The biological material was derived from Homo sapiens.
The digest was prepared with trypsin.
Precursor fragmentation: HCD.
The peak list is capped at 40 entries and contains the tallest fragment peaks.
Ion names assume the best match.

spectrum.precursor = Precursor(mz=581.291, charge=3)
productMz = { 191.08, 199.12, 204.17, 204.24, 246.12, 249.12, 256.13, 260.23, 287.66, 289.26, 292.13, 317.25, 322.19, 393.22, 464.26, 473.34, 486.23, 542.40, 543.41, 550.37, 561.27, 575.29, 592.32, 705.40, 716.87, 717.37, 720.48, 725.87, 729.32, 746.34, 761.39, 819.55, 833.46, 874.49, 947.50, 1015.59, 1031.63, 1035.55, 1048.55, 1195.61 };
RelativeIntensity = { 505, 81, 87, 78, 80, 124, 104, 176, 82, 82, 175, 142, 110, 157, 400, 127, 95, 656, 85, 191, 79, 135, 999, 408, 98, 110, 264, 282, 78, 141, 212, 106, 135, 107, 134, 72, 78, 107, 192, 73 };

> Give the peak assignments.
191.08 (b1) | 249.12 (TF internal) | 256.13 (TPG internal) | 292.13 (b2) | 322.19 (y2) | 393.22 (y3) | 464.26 (y4) | 575.29 (prec-H2O+++) | 592.32 (y5) | 705.40 (y6) | 716.87 (y13-H2O++) | 717.37 (y13-NH3++) | 725.87 (y13++) | 833.46 (y7) | 947.50 (y8) | 1048.55 (y9) | 1195.61 (y10)

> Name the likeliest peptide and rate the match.
(carb)-FTPGTFTNQIQAAFR (prob. 0.99)

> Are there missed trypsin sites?
Missed sites: 0.